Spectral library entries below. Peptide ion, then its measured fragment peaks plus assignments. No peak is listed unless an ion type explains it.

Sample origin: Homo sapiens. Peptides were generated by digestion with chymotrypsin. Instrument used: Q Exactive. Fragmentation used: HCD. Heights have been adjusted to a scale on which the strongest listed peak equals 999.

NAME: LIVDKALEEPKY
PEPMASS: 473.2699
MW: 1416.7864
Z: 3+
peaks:
(136.076,134) "imm Y",
(157.134,35) "internal-AL-CO",
(182.081,116) "y1",
(185.129,30) "internal-AL",
(185.165,108) "internal-IV-CO",
(187.107,53) "internal-VD-CO",
(199.180,999) "a2",
(213.160,63) "internal-IV",
(215.103,52) "internal-VD",
(226.155,562) "internal-PK",
(227.175,187) "b2",
(243.133,68) "internal-LE",
(244.129,115) "internal-DK",
(310.176,100) "y2",
(315.164,26) "internal-DKA",
(343.196,38) "internal-VDK",
(355.196,31) "internal-EPK",
(407.229,422) "y3",
(414.235,110) "internal-VDKA",
(489.268,151) "y8++",
(518.262,88) "y4-H2O",
(536.270,52) "y4",
(546.782,133) "y9++",
(587.310,55) "y10-H2O++",
(596.316,321) "y10++",
(647.302,29) "y5-H2O",
(652.856,103) "y11++",
(665.313,109) "y5",
(778.397,152) "y6",
(849.434,263) "y7",
(977.535,65) "y8",
(1092.558,92) "y9"
Probability: 0.99